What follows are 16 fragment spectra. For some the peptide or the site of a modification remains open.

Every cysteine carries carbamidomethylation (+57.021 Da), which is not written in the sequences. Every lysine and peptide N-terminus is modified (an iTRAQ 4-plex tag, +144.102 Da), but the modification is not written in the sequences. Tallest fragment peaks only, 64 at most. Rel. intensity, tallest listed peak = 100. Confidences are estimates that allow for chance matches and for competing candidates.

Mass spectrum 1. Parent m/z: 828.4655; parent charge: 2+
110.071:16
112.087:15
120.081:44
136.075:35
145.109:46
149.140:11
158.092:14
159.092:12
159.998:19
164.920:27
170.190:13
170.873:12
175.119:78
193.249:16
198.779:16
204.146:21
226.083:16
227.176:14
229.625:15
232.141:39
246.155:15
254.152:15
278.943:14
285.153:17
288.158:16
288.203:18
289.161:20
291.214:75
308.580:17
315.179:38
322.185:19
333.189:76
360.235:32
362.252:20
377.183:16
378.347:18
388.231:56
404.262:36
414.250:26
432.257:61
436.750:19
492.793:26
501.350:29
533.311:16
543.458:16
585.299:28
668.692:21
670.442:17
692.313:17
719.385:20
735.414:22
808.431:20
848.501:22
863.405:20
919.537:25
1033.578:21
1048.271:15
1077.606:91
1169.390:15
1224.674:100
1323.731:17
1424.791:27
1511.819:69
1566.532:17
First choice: STVFGTALNYVALR - 99%
Theoretical neutral mass: 1654.9164 Da
Explained peaks: 175.119 y1 | 288.203 y2 | 735.414 y6 | 848.501 y7 | 919.537 y8 | 1077.606 y10 | 1224.674 y11 | 1323.731 y12 | 1424.791 y13 | 232.141 b1 | 333.189 b2 | 432.257 b3 | 808.431 b7 | 158.092 y1-NH3 | 315.179 b2-H2O | 414.250 b3-H2O | 719.385 b6-H2O | 204.146 a1 | 404.262 a3 | 377.183 int. NYV | 112.087 R-NH3 immonium | 120.081 F immonium | 136.075 Y immonium | 145.109 whole tag

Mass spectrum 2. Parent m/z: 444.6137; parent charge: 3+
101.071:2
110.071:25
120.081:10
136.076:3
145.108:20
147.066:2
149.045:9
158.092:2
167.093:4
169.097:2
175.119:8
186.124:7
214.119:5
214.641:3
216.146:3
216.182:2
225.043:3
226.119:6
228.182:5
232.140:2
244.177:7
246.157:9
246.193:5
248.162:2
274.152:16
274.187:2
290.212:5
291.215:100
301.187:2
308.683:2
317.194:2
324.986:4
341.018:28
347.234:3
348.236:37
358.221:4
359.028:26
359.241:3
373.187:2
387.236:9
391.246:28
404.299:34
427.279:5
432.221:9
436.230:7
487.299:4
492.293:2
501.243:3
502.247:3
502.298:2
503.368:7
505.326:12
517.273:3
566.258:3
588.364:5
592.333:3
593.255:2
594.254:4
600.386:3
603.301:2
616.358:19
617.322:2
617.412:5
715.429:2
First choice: VFPQVNVIK - 99%
Theoretical neutral mass: 1330.8216 Da
Explained peaks: 291.215 y1 | 404.299 y2 | 503.368 y3 | 617.412 y4 | 244.177 b1 | 391.246 b2 | 616.358 b4 | 715.429 b5 | 274.187 y1-NH3 | 600.386 y4-NH3 | 216.182 a1 | 588.364 a4 | 373.187 int. FPQ | 101.071 Q immonium | 120.081 F immonium | 145.108 whole tag

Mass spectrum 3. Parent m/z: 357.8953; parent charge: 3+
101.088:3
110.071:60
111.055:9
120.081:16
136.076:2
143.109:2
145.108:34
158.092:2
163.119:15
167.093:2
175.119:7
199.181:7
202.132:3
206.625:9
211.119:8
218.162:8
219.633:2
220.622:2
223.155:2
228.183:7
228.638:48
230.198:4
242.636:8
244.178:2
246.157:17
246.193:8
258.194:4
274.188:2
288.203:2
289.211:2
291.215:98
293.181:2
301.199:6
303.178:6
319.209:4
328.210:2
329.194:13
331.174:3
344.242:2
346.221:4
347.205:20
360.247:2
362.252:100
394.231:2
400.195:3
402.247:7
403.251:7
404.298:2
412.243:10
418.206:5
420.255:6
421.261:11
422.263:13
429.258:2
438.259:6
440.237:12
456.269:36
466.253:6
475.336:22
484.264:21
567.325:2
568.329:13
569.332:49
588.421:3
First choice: TTHLIAK - 70%; or TTHLLAK - 30%
Explained peaks for the leading candidate: 291.215 y1 | 362.252 y2 | 475.336 y3 | 588.421 y4 | 246.157 b1 | 347.205 b2 | 484.264 b3 | 242.636 b3++ | 274.188 y1-NH3 | 344.242 y2-H2O | 329.194 b2-H2O | 466.253 b3-H2O | 218.162 a1 | 319.209 a2 | 456.269 a3 | 110.071 H immonium | 145.108 whole tag

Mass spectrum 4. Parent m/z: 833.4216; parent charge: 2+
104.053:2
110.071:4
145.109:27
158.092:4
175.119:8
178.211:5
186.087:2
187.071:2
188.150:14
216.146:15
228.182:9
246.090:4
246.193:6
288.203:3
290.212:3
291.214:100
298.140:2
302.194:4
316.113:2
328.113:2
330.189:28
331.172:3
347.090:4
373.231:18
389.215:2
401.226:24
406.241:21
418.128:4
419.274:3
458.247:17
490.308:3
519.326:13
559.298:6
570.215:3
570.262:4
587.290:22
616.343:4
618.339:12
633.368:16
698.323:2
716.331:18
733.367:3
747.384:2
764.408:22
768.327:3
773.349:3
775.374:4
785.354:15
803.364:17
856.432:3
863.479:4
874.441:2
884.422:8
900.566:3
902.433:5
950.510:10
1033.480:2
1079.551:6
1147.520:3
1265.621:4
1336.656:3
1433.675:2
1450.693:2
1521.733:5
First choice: ANAGEESVMNLDK - 99%
Theoretical neutral mass: 1664.8283 Da
Explained peaks: 291.214 y1 | 406.241 y2 | 519.326 y3 | 633.368 y4 | 764.408 y5 | 863.479 y6 | 950.510 y7 | 1079.551 y8 | 1265.621 y10 | 1336.656 y11 | 1450.693 y12 | 216.146 b1 | 330.189 b2 | 401.226 b3 | 458.247 b4 | 587.290 b5 | 716.331 b6 | 803.364 b7 | 902.433 b8 | 1033.480 b9 | 1147.520 b10 | 389.215 y2-NH3 | 616.343 y4-NH3 | 747.384 y5-NH3 | 1433.675 y12-NH3 | 570.262 b5-NH3 | 698.323 b6-H2O | 785.354 b7-H2O | 884.422 b8-H2O | 188.150 a1 | 302.194 a2 | 373.231 a3 | 559.298 a5 | 775.374 a7 | 874.441 a8 | 158.092 int. NA-CO | 186.087 int. NA | 187.071 int. GE | 246.090 int. MN | 316.113 int. GEE | 104.053 M immonium | 145.109 whole tag

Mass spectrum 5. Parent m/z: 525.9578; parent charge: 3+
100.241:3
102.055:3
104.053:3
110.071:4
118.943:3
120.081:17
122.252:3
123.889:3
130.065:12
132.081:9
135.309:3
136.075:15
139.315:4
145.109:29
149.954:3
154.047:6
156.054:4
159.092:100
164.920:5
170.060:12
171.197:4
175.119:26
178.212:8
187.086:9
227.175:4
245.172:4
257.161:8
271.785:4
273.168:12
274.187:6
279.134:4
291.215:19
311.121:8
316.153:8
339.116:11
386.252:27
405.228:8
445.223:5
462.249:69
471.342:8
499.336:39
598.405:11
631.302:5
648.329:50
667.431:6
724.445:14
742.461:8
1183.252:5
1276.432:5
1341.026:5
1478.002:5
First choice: QLLVSGWWGMVR - 99%
Theoretical neutral mass: 1574.8513 Da
Explained peaks: 175.119 y1 | 274.187 y2 | 405.228 y3 | 462.249 y4 | 648.329 y5 | 273.168 b1 | 386.252 b2 | 499.336 b3 | 598.405 b4 | 742.461 b6 | 257.161 y2-NH3 | 445.223 y4-NH3 | 631.302 y5-NH3 | 316.153 y5-NH3++ | 667.431 b5-H2O | 724.445 b6-H2O | 245.172 a1 | 471.342 a3 | 227.175 int. LL | 104.053 M immonium | 159.092 W immonium | 145.109 whole tag

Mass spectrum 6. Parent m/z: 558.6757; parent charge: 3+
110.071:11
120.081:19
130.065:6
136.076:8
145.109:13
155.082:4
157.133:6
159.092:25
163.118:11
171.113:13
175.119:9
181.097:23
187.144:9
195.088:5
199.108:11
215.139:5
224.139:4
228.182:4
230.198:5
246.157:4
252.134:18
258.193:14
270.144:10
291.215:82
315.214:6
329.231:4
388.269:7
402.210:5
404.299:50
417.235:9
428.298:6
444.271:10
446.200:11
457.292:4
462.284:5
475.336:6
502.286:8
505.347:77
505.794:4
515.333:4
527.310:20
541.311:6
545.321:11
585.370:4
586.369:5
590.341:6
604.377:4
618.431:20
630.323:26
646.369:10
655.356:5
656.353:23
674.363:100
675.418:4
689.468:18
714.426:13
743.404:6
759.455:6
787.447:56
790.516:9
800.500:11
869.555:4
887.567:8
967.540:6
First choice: LWTEIPTAITIK - 99%
Theoretical neutral mass: 1673.0007 Da
Explained peaks: 291.215 y1 | 404.299 y2 | 505.347 y3 | 618.431 y4 | 689.468 y5 | 790.516 y6 | 887.567 y7 | 258.193 b1 | 444.271 b2 | 545.321 b3 | 674.363 b4 | 787.447 b5 | 869.555 y7-H2O | 527.310 b3-H2O | 656.353 b4-H2O | 967.540 b7-H2O | 230.198 a1 | 646.369 a4 | 759.455 a5 | 171.113 int. PT-CO | 181.097 int. PT-H2O | 187.144 int. IT-CO | 199.108 int. PT | 215.139 int. IT | 252.134 int. PTA-H2O | 270.144 int. PTA | 159.092 W immonium | 145.109 whole tag

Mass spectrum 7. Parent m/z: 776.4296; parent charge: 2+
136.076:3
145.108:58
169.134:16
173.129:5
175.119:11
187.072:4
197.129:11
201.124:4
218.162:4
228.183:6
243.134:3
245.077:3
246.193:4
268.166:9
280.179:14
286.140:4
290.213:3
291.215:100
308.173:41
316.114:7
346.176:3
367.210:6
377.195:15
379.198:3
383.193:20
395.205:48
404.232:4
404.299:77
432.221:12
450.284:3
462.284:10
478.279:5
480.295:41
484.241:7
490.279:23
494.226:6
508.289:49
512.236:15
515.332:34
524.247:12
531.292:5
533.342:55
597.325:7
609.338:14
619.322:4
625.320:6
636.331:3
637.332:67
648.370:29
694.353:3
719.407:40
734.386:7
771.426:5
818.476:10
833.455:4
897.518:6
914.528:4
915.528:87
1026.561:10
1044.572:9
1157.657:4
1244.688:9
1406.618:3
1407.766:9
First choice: YSLEPVADELK - 99%
Theoretical neutral mass: 1550.8436 Da
Explained peaks: 291.215 y1 | 404.299 y2 | 533.342 y3 | 648.370 y4 | 719.407 y5 | 818.476 y6 | 915.528 y7 | 1044.572 y8 | 1157.657 y9 | 1244.688 y10 | 308.173 b1 | 395.205 b2 | 508.289 b3 | 637.332 b4 | 734.386 b5 | 833.455 b6 | 515.332 y3-H2O | 897.518 y7-H2O | 1026.561 y8-H2O | 377.195 b2-H2O | 490.279 b3-H2O | 619.322 b4-H2O | 280.179 a1 | 367.210 a2 | 480.295 a3 | 609.338 a4 | 169.134 int. PV-CO | 173.129 int. SL-CO | 187.072 int. AD | 197.129 int. PV | 201.124 int. SL | 243.134 int. LE | 245.077 int. DE | 268.166 int. PVA | 286.140 int. VAD | 316.114 int. ADE | 383.193 int. PVAD | 512.236 int. PVADE | 625.320 int. PVADEL | 136.076 Y immonium | 145.108 whole tag

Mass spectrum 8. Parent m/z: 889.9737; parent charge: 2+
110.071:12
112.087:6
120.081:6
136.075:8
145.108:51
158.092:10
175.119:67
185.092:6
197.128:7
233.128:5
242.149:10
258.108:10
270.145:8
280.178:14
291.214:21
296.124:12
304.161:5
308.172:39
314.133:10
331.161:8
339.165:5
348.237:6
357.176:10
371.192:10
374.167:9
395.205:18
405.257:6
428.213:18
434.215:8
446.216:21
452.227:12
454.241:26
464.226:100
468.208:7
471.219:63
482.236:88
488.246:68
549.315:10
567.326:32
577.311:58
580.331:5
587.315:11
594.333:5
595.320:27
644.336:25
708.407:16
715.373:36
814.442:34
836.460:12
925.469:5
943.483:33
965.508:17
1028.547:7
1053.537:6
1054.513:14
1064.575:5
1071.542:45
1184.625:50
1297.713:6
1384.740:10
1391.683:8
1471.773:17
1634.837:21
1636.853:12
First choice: YSSILQEVAGVPSER - 99%
Theoretical neutral mass: 1777.9332 Da
Explained peaks: 175.119 y1 | 304.161 y2 | 488.246 y4 | 587.315 y5 | 644.336 y6 | 715.373 y7 | 814.442 y8 | 943.483 y9 | 1071.542 y10 | 1184.625 y11 | 1297.713 y12 | 1384.740 y13 | 1471.773 y14 | 308.172 b1 | 395.205 b2 | 482.236 b3 | 595.320 b4 | 708.407 b5 | 836.460 b6 | 965.508 b7 | 1064.575 b8 | 158.092 y1-NH3 | 374.167 y3-NH3 | 471.219 y4-NH3 | 925.469 y9-H2O | 1053.537 y10-H2O | 1054.513 y10-NH3 | 464.226 b3-H2O | 577.311 b4-H2O | 280.178 a1 | 454.241 a3 | 567.326 a4 | 185.092 int. PS | 197.128 int. VP | 242.149 int. LQ | 258.108 int. QE | 296.124 int. PSE-H2O | 314.133 int. PSE | 339.165 int. QEV-H2O | 357.176 int. QEV | 371.192 int. LQE | 428.213 int. QEVA | 112.087 R-NH3 immonium | 136.075 Y immonium | 145.108 whole tag

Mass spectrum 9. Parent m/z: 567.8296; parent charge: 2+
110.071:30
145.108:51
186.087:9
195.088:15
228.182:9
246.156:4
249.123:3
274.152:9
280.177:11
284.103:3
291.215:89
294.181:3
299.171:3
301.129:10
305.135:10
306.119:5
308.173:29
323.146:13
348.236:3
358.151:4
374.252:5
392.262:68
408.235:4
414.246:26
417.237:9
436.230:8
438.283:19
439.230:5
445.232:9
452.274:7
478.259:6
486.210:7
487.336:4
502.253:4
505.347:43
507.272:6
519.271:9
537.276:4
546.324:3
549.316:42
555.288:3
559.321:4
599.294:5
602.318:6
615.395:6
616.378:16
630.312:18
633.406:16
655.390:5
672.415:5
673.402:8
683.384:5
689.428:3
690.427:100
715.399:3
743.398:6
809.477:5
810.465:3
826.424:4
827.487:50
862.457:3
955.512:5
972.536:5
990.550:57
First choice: YHGQLTK - 99%
Theoretical neutral mass: 1133.6437 Da
Explained peaks: 291.215 y1 | 392.262 y2 | 505.347 y3 | 633.406 y4 | 690.427 y5 | 827.487 y6 | 414.246 y6++ | 308.173 b1 | 445.232 b2 | 502.253 b3 | 630.312 b4 | 743.398 b5 | 374.252 y2-H2O | 487.336 y3-H2O | 615.395 y4-H2O | 616.378 y4-NH3 | 672.415 y5-H2O | 673.402 y5-NH3 | 809.477 y6-H2O | 810.465 y6-NH3 | 280.177 a1 | 417.237 a2 | 602.318 a4 | 715.399 a5 | 559.321 parent-NH3++ | 186.087 int. GQ | 195.088 int. HG | 299.171 int. GQL | 323.146 int. HGQ | 436.230 int. HGQL | 110.071 H immonium | 145.108 whole tag

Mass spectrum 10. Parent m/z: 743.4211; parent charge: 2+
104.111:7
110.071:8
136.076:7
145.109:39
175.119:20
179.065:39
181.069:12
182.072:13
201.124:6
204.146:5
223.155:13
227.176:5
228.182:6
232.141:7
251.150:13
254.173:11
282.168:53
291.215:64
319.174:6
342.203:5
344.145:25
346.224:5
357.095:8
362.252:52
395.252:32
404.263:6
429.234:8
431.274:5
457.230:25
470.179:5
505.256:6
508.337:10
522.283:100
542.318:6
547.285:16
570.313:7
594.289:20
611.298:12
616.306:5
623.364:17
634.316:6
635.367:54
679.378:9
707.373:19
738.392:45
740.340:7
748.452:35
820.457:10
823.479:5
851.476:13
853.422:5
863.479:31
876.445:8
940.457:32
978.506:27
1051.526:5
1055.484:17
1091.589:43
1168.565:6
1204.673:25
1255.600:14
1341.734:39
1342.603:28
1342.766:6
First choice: HILDDIICAK - 99%
Theoretical neutral mass: 1484.8265 Da
Explained peaks: 291.215 y1 | 362.252 y2 | 522.283 y3 | 635.367 y4 | 748.452 y5 | 863.479 y6 | 978.506 y7 | 1091.589 y8 | 1204.673 y9 | 282.168 b1 | 395.252 b2 | 508.337 b3 | 623.364 b4 | 738.392 b5 | 851.476 b6 | 505.256 y3-NH3 | 254.173 a1 | 823.479 a6 | 227.176 int. IL | 342.203 int. ILD | 344.145 int. LDD | 457.230 int. ILDD | 110.071 H immonium | 145.109 whole tag

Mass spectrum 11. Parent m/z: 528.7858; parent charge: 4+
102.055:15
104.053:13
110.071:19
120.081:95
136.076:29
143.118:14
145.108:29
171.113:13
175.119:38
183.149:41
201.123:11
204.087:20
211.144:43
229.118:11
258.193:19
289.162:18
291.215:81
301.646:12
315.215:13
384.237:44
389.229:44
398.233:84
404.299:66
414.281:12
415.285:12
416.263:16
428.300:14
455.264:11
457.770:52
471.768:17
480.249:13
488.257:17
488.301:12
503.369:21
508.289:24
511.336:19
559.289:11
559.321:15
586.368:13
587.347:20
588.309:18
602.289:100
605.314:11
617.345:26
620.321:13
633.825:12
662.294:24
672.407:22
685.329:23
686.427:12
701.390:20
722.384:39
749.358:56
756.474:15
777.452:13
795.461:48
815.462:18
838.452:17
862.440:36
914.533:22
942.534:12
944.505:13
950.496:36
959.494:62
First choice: ICTTLIGLEEHLNALDR - 90%
Theoretical neutral mass: 2111.1167 Da
Explained peaks: 175.119 y1 | 588.309 y5 | 701.390 y6 | 838.452 y7 | 605.314 y10++ | 633.825 y11++ | 258.193 b1 | 620.321 b4 | 102.055 E immonium | 110.071 H immonium | 145.108 whole tag

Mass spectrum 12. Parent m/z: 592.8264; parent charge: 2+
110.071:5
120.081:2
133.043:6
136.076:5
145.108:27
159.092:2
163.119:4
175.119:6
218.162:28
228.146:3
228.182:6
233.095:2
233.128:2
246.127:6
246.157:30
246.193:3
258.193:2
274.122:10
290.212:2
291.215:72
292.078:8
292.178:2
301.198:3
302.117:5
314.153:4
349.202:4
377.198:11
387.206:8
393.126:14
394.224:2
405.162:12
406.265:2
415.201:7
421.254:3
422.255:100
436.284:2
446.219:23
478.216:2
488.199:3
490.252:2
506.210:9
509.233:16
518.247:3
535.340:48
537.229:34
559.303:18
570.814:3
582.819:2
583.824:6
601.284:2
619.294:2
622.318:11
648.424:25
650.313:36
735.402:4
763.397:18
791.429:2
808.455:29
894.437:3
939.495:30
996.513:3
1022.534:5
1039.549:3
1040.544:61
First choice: TMCLIMK - 99%
Theoretical neutral mass: 1183.6371 Da
Explained peaks: 291.215 y1 | 422.255 y2 | 535.340 y3 | 648.424 y4 | 808.455 y5 | 939.495 y6 | 246.157 b1 | 377.198 b2 | 537.229 b3 | 650.313 b4 | 763.397 b5 | 894.437 b6 | 791.429 y5-NH3 | 218.162 a1 | 349.202 a2 | 509.233 a3 | 622.318 a4 | 735.402 a5 | 583.824 parent-H2O++ | 246.127 int. CL-CO | 274.122 int. CL | 292.078 int. MC | 387.206 int. CLI | 405.162 int. MCL | 518.247 int. MCLI | 133.043 C(cam) immonium | 145.108 whole tag

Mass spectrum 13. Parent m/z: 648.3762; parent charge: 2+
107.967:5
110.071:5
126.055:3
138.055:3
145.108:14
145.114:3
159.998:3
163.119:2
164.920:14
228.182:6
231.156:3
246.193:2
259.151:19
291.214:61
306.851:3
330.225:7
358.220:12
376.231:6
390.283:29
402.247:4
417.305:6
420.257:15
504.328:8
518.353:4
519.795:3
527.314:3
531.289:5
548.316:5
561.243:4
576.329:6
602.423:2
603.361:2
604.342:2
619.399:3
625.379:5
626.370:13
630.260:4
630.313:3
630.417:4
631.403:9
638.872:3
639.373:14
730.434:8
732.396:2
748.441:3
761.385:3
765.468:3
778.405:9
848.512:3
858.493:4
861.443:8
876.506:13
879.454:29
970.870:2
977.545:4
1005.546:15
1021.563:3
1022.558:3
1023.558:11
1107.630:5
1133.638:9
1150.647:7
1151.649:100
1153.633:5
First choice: KTETQEK - 98%
Theoretical neutral mass: 1294.7458 Da
Explained peaks: 291.214 y1 | 420.257 y2 | 548.316 y3 | 778.405 y5 | 879.454 y6 | 417.305 b1 | 518.353 b2 | 748.441 b4 | 876.506 b5 | 1005.546 b6 | 402.247 y2-H2O | 531.289 y3-NH3 | 761.385 y5-NH3 | 861.443 y6-H2O | 730.434 b4-H2O | 858.493 b5-H2O | 619.399 a3 | 848.512 a5 | 977.545 a6 | 639.373 parent-H2O++ | 145.108 whole tag

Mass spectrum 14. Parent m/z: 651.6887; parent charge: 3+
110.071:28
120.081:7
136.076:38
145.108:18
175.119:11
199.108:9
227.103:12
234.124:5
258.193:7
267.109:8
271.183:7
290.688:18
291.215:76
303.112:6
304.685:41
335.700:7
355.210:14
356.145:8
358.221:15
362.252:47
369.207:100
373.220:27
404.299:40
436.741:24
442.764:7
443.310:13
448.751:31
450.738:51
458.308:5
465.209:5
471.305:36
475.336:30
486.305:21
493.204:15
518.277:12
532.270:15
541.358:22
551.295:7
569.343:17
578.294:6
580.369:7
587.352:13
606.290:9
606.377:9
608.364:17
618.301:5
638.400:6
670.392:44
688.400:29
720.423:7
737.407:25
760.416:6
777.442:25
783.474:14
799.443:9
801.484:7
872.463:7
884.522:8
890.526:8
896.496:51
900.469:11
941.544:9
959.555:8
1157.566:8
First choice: VNIHEYYLGNMLAK - 99%
Theoretical neutral mass: 1952.0433 Da
Explained peaks: 291.215 y1 | 362.252 y2 | 475.336 y3 | 606.377 y4 | 720.423 y5 | 777.442 y6 | 890.526 y7 | 358.221 b2 | 471.305 b3 | 608.364 b4 | 304.685 b4++ | 737.407 b5 | 369.207 b5++ | 900.469 b6 | 450.738 b6++ | 532.270 b7++ | 458.308 y3-NH3 | 760.416 y6-NH3 | 443.310 a3 | 580.369 a4 | 267.109 int. HE | 303.112 int. GNM | 110.071 H immonium | 136.076 Y immonium | 145.108 whole tag

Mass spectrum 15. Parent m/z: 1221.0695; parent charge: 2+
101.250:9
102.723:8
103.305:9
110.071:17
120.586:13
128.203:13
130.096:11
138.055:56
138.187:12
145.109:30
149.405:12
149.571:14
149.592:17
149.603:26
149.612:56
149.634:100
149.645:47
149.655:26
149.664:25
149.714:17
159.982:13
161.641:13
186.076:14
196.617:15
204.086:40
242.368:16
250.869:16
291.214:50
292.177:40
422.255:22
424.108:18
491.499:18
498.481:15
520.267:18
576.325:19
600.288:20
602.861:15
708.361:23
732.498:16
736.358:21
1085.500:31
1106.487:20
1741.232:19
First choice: FIGNCHPDHLHCCINMK - 90%
Theoretical neutral mass: 2440.1265 Da
Explained peaks: 291.214 y1 | 422.255 y2 | 292.177 b1 | 576.325 b4 | 736.358 b5 | 1085.500 b8 | 708.361 a5 | 600.288 int. PDHLH | 110.071 H immonium | 145.109 whole tag

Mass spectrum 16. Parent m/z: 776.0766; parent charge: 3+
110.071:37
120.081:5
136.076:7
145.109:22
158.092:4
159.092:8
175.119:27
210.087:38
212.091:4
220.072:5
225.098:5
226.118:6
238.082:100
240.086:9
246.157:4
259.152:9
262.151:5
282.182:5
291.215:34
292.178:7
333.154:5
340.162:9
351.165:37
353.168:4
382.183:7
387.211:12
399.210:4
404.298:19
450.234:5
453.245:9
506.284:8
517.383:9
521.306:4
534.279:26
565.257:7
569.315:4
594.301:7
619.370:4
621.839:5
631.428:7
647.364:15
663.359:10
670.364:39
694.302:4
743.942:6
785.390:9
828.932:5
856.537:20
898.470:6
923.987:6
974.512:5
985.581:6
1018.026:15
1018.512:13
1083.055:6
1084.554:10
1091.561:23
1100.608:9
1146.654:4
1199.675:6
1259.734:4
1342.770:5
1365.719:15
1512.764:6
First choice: FSTGGPNRPAIWIDTGIHSR - 99%
Theoretical neutral mass: 2325.2100 Da
Explained peaks: 175.119 y1 | 262.151 y2 | 399.210 y3 | 569.315 y5 | 670.364 y6 | 785.390 y7 | 898.470 y8 | 1084.554 y9 | 1365.719 y12 | 923.987 y17++ | 974.512 y18++ | 1018.026 y19++ | 292.178 b1 | 594.301 b5 | 621.839 b11++ | 828.932 b14++ | 158.092 y1-NH3 | 382.183 y3-NH3 | 282.182 int. PAI | 110.071 H immonium | 120.081 F immonium | 159.092 W immonium | 145.109 whole tag

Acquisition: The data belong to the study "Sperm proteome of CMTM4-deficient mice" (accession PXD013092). Species: Mus musculus. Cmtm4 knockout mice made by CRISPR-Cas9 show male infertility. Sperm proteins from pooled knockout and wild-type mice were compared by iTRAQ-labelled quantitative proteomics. Sample conditions: material: sperm; itraq mix: Cmtm4 knockout and wild type. The proteins underwent trypsin digestion. The instrument was Q Exactive.